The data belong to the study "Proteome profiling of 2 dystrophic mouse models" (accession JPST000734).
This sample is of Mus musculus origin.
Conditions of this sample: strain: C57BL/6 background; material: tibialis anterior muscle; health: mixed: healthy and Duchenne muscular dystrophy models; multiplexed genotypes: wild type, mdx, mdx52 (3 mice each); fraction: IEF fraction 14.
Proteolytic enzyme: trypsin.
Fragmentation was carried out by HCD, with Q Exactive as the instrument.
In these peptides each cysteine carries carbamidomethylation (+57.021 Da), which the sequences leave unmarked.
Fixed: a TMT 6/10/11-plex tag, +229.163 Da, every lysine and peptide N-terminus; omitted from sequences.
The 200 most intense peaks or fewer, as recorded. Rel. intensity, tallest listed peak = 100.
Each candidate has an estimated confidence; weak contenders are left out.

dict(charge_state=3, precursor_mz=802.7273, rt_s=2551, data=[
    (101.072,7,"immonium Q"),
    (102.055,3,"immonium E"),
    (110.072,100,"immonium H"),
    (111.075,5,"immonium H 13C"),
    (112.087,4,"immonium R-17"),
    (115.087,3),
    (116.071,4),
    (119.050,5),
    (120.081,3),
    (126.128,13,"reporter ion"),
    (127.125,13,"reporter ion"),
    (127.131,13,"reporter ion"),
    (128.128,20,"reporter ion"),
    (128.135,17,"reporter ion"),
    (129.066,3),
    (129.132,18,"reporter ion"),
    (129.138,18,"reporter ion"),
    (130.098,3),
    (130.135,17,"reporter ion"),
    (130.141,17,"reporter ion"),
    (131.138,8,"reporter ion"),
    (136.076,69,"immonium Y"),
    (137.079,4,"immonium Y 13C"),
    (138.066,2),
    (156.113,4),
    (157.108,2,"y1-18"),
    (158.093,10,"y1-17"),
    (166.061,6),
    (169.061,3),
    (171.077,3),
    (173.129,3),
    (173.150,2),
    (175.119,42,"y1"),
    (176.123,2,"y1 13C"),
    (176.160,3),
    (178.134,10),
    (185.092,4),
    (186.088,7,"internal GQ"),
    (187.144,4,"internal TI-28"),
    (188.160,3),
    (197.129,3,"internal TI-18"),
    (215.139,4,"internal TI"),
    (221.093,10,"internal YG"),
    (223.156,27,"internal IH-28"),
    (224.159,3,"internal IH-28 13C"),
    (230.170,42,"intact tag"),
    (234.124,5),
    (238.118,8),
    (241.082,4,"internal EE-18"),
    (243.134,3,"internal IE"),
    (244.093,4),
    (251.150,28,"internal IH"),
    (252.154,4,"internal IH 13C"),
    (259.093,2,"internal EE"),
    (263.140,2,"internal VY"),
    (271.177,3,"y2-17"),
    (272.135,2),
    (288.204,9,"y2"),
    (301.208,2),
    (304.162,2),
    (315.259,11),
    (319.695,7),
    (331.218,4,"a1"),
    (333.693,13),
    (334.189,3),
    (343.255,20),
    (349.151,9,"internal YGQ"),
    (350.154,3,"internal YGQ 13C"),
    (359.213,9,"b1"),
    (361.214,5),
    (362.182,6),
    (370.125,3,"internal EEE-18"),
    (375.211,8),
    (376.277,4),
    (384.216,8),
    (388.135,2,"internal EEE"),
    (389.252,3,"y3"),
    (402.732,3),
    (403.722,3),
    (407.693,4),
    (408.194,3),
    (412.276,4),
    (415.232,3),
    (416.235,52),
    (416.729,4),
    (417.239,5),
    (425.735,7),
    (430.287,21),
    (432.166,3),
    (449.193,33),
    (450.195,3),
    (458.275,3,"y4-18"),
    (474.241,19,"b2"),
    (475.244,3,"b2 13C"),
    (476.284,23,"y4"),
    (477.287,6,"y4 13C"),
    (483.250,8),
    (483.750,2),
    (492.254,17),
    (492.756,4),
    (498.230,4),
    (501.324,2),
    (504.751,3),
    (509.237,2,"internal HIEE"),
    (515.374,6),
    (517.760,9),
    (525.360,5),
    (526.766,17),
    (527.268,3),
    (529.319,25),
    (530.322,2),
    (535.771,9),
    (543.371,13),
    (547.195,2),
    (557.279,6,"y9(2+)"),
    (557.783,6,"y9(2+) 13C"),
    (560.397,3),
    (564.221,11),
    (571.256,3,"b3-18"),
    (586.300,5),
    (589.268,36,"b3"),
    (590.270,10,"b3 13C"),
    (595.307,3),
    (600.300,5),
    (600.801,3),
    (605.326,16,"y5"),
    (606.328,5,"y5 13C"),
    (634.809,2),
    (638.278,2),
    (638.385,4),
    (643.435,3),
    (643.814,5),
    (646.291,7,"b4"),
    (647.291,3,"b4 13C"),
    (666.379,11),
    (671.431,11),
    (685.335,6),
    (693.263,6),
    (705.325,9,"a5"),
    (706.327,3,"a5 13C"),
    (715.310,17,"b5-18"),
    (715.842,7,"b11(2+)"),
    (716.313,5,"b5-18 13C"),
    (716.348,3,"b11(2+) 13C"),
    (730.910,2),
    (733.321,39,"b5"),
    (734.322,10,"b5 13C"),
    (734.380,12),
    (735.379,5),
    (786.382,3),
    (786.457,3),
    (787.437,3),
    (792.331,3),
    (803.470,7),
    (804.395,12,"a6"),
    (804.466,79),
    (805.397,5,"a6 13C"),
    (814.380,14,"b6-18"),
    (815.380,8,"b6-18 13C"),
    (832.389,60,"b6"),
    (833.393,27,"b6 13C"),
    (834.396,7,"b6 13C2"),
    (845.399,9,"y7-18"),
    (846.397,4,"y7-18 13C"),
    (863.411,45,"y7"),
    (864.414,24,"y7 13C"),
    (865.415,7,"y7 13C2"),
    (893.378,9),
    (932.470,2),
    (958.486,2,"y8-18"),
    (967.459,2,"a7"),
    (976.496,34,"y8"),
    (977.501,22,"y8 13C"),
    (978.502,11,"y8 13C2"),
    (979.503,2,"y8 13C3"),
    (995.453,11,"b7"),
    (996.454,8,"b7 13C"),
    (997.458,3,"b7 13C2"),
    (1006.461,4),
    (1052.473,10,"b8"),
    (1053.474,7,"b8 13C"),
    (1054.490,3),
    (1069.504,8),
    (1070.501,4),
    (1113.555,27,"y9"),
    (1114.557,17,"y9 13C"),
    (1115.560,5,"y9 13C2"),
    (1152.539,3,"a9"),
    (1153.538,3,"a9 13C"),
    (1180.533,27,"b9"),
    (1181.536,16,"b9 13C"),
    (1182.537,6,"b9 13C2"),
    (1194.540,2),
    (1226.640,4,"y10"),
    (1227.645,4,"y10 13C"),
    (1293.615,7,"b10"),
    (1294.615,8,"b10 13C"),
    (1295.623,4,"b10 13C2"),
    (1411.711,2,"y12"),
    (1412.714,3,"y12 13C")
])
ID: EDDGSVYGQIHIEEESTIR [firm, 99%]
Intensity explained: 66% | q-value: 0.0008 | From protein: Synemin (Synm, Q70IV5) | Position in protein: 845-863 | Protein's organism: Mus musculus | Residues the ladder does not order: none